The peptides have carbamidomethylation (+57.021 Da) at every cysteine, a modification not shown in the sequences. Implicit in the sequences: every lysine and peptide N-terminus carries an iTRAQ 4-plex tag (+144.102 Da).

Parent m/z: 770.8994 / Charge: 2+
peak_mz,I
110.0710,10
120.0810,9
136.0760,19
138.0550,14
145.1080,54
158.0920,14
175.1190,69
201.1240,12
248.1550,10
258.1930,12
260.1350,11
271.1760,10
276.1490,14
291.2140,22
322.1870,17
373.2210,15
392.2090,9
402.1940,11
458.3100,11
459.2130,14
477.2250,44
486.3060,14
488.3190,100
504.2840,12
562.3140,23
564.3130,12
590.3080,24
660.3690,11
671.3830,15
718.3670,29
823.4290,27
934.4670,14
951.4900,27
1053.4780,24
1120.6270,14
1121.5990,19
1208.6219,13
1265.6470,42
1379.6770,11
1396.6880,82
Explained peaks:
mz,ion
175.12,y1 +R
488.32,y4 +ISL
660.37,y6 +GD
823.43,y7 +Y
951.49,y8 +Q
1121.60,y10 +GI
1208.62,y11 +S
1265.65,y12 +G
276.15,b1 +M
477.23,b4 +GSG
590.31,b5 +I
718.37,b6 +Q
1053.48,b9 +YGD
158.09,y1-NH3
271.18,y2-NH3
934.47,y8-NH3
402.19,b3-H2O
459.21,b4-H2O
248.16,a1
392.21,a3
562.31,a5
201.12,internal-IS
136.08,imm(Y)
145.11,intact tag
First choice: MGSGIQYGDISLR - high
Theoretical neutral mass: 1539.7837 Da; Matched intensity: 69%; Bond coverage: 9 of 12; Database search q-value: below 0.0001; Taxon: Mus musculus; Residues the ladder does not order: G8-D9, I10-L12

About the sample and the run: In terms of species, the sample is from Mus musculus. Conditions of this sample: material: sperm; itraq mix: Cmtm4 knockout and wild type. The protease here was trypsin. The mass spectrometer was Q Exactive.